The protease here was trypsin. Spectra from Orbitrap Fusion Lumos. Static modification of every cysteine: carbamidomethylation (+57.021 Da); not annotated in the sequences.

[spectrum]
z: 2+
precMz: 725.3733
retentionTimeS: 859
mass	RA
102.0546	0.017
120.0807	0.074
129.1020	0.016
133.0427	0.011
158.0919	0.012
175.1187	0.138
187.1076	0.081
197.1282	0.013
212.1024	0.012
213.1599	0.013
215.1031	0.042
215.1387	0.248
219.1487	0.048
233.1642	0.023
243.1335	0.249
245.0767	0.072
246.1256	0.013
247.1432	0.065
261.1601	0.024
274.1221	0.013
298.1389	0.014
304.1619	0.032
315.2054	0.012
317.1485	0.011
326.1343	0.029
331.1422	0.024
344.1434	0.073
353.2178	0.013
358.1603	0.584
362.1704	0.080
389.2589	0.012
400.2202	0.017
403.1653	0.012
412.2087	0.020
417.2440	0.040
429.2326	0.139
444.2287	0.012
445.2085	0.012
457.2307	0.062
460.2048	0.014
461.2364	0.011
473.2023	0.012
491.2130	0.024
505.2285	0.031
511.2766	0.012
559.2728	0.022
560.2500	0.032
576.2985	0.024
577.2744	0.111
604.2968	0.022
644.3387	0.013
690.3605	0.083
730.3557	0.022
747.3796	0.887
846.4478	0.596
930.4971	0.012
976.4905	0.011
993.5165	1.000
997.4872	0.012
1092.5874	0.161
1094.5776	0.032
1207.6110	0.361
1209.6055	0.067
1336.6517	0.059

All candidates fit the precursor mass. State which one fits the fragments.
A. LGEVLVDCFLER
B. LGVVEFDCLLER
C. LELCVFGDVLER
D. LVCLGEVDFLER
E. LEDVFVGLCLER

Candidate E. Matched b and y ions: 4 for A, 5 for B, 6 for C, 5 for D and 15 for E.

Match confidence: confident
Fragment ions: E immonium at 102.0546, F immonium at 120.0807, C(cam) immonium at 133.0427, y1-17 at 158.0919, y1 at 175.1187, int(DV-28) at 187.1076, int(DV) at 215.1031, a2 at 215.1387, int(VF-28) at 219.1487, b2 at 243.1335, int(ED) at 245.0767, int(LC-28) at 246.1256, int(VF) at 247.1432, int(LC) at 274.1221, y2 at 304.1619, int(EDV-18) at 326.1343, int(GLC) at 331.1422, int(EDV) at 344.1434, b3 at 358.1603, int(DVF) at 362.1704, y3-17 at 400.2202, int(CLE) at 403.1653, y3 at 417.2440, a4 at 429.2326, int(GLCL) at 444.2287, b4 at 457.2307, int(DVFV) at 461.2364, int(EDVF) at 491.2130, y4-17 at 560.2500, a5 at 576.2985, y4 at 577.2744, b5 at 604.2968, y5 at 690.3605, y6-17 at 730.3557, y6 at 747.3796, y7 at 846.4478, y8-17 at 976.4905, y8 at 993.5165, y9 at 1092.5874, y10 at 1207.6110, y11 at 1336.6517